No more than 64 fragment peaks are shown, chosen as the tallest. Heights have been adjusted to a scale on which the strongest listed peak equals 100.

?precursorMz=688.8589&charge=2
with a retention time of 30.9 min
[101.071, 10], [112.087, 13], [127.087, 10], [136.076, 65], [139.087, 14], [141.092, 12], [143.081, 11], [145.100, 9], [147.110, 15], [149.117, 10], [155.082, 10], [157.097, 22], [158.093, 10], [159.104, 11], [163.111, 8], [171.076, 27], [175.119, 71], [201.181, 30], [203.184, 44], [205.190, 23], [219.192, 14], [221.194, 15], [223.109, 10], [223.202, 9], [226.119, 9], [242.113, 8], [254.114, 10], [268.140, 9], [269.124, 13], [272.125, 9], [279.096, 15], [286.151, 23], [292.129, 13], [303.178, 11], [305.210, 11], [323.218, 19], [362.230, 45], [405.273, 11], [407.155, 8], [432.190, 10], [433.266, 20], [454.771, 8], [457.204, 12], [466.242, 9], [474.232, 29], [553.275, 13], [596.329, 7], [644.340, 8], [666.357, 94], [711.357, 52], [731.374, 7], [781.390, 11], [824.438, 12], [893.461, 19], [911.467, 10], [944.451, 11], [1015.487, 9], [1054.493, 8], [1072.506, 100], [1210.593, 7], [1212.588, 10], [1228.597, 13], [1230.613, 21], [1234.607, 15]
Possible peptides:
1. [+304.2054]-GAYDLSYQR [99%]
Error: -0.5 ppm | Bond coverage: 8 of 8 | Protein match: Apolipoprotein B (APOB, A0A452EWI1) | Location: 1542-1550 | Observed mass: 1375.703 Da
Identified fragments: 175.119 y1, 303.178 y2, 466.242 y3, 553.275 y4, 666.357 y5, 781.390 y6, 944.451 y7, 1015.487 y8, 362.230 b1, 433.266 b2, 596.329 b3, 711.357 b4, 824.438 b5, 911.467 b6, 158.093 y1-NH3, 286.151 y2-NH3, 893.461 b6-H2O, 405.273 a2, 279.096 internal YD, 292.129 internal YQ, 101.071 imm(Q), 112.087 imm(R-NH3), 136.076 imm(Y)

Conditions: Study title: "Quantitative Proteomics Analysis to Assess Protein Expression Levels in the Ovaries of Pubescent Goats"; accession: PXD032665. Sample source (organism): Capra hircus. Sample conditions: strain: Anhui white goat; material: ovary; itraq mix: prepubertal and pubertal ovaries. Enzyme used for proteolysis: trypsin. For these measurements the instrument was Q Exactive HF.